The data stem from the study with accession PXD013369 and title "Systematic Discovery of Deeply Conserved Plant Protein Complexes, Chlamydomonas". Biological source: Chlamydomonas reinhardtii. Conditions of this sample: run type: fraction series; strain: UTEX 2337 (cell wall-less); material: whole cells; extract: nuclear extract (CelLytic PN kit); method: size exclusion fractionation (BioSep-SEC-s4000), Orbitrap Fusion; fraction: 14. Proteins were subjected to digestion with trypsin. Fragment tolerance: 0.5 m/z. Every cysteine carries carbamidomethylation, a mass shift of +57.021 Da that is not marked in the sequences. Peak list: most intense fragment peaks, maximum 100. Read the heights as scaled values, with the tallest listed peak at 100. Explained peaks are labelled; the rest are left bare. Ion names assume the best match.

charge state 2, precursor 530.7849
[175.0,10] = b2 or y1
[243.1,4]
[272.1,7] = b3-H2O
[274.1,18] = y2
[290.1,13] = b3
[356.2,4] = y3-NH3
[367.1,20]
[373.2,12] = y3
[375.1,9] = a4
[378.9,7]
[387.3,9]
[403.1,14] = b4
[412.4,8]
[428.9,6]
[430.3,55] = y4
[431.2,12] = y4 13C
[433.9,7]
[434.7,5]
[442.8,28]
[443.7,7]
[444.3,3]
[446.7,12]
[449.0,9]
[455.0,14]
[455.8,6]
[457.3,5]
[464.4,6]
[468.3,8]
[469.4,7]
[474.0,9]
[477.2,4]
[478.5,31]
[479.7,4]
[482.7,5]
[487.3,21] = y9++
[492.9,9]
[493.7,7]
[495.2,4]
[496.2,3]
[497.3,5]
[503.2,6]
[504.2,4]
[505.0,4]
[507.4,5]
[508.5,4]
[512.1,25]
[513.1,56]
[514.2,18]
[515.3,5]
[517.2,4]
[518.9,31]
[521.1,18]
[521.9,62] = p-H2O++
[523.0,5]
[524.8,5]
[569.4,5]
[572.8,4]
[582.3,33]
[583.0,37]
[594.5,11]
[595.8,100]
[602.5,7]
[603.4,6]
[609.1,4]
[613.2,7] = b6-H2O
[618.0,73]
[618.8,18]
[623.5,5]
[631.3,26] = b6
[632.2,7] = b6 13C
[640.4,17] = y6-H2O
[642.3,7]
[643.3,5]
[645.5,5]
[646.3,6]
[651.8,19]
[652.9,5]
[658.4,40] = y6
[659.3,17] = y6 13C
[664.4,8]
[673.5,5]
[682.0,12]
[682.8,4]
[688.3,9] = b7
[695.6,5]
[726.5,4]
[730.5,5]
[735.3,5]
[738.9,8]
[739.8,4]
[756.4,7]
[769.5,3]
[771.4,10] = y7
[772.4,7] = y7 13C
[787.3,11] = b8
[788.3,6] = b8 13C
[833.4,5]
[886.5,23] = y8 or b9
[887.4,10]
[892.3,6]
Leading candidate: SSDLEVGVVR
Certainty: firm
Formula: C44H77N13O17; Calculated monoisotopic mass: 1059.5560 Da; Mass error: -0.7 ppm; Cleavages seen: 6 of 9; Neutral mass: 1059.555 Da; Order taken from the database: S2-D3, E5-V6, V9-R10